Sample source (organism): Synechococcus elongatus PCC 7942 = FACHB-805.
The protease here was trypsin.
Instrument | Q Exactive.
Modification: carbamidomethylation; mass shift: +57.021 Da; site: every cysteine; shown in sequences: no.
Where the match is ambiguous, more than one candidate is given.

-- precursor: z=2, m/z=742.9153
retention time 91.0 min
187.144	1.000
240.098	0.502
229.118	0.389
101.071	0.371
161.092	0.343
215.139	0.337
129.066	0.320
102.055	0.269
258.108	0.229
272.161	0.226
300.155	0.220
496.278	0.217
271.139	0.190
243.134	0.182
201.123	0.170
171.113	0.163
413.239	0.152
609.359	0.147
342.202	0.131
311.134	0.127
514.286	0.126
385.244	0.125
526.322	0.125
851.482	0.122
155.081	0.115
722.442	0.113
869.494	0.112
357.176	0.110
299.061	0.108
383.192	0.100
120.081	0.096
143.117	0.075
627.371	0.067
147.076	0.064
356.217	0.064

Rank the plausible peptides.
{"TIGLEIIEVVEQAA": "firm"}

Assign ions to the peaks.
y2 +AA 161.09, b2 +TI 215.14, b3 +G 272.16, b4 +L 385.24, b5 +E 514.29, b6 +I 627.37, b8 +IE 869.49, y3-H2O 271.14, b5-H2O 496.28, b6-H2O 609.36, b7-H2O 722.44, b8-H2O 851.48, a2 187.14, int. IG-CO 143.12, int. IG 171.11, int. EV-CO 201.12, int. EV 229.12, int. EQ-H2O 240.10, int. LE 243.13, int. EQ 258.11, int. GLE 300.16, int. IEV 342.20, int. LEI 356.22, int. VEQ 357.18, int. IGLE 413.24, immonium Q 101.07, immonium E 102.06

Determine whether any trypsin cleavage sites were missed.
The peptide contains none.

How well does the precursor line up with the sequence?
The calculated m/z comes out at 742.9140, for an error of +1.8 ppm.